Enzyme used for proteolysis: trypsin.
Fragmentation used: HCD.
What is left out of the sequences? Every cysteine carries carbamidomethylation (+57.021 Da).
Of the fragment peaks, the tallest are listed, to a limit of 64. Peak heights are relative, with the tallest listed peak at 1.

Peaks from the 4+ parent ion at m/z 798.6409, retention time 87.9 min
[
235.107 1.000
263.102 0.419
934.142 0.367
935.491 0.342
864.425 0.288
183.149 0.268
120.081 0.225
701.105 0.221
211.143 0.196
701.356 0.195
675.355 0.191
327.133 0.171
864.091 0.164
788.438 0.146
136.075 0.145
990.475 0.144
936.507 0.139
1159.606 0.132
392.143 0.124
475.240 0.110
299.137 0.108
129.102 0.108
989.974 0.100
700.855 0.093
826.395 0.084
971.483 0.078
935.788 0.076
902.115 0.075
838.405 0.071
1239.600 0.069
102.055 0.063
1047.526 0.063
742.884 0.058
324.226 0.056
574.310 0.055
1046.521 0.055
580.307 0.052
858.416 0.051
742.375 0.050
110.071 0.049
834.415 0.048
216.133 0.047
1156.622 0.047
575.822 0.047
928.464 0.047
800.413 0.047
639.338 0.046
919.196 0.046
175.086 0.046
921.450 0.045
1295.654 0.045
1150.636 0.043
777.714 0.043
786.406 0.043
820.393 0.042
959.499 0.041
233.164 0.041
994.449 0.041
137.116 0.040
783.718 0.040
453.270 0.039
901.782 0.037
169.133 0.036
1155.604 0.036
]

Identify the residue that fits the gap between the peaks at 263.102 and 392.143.
A difference of 129.041 is observed; it matches glutamate (E), residue mass 129.043.

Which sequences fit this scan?
DFEPILEQQIHQDDFGESKFITVGWGR
Conf.: almost certain, 99%

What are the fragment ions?
475.240: y4, 574.310: y5 +V, 675.355: y6 +T, 788.438: y7 +I, 1150.636: y10 +SKF, 575.822: y10²⁺, 742.375: y13²⁺ +FGE, 921.450: y16²⁺ +QDD, 989.974: y17²⁺ +H, 1046.521: y18²⁺ +I, 826.395: y21³⁺ +EQQ, 1295.654: y22²⁺ +L, 864.091: y22³⁺, 901.782: y23³⁺ +I, 934.142: y24³⁺ +P, 700.855: y24⁴⁺, 263.102: b2 +DF, 392.143: b3 +E, 235.107: a2, 183.149: int(PI-CO), 211.143: int(PI), 216.133: int(SK), 324.226: int(PIL), 453.270: int(EPIL), 102.055: Imm-E, 110.071: Imm-H, 120.081: Imm-F, 701.105: y24⁴⁺+i, 701.356: y24⁴⁺+2i, 864.425: y22³⁺+i, 902.115: y23³⁺+i, 990.475: y17²⁺+i